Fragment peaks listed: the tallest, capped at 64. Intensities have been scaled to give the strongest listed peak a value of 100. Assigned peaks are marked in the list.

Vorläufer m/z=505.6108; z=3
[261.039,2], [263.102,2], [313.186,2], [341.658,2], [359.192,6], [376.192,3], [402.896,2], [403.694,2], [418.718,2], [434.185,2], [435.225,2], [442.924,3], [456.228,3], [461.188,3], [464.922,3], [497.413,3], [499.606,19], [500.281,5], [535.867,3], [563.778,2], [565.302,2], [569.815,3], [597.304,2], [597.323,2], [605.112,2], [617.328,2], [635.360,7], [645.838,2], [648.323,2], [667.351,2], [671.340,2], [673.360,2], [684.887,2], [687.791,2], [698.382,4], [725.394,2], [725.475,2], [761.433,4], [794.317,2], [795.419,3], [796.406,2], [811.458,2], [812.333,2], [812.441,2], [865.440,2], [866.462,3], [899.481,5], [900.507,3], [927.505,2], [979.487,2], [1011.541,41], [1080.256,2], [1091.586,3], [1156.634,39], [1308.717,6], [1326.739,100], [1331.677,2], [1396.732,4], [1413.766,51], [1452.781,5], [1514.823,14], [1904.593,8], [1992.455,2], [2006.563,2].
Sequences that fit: unidentified

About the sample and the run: Species: Mus musculus. Conditions of this sample: material: kidney. Protease used: trypsin. Instrument | timsTOF Pro. Fragment m/z values are singly charged equivalents where a charge could be assigned, and as recorded otherwise.